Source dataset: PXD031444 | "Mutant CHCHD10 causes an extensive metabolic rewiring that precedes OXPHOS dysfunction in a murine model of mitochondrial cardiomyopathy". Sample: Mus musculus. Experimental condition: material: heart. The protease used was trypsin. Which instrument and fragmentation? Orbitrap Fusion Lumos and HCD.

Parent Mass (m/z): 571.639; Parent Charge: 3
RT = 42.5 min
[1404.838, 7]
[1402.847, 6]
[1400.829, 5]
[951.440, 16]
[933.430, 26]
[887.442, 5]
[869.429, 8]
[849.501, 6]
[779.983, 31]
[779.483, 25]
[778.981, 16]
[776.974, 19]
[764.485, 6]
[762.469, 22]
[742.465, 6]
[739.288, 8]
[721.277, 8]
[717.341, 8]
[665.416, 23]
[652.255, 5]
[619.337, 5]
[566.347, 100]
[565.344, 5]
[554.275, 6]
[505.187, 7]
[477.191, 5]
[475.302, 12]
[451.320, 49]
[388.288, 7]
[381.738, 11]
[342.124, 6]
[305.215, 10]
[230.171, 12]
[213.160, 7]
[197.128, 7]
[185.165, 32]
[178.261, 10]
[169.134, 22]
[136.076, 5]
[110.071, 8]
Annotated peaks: 951.440 (y9) | 554.275 (y11^2+ +GV) | 762.469 (b5) | 849.501 (b6 +S) | 933.430 (y9-18) | 305.215 (whole tag)
Assignment: (+304.21)-VTTGVSSIASEDSR (prob. 60%)
Precursor neutral mass: 1711.895 Da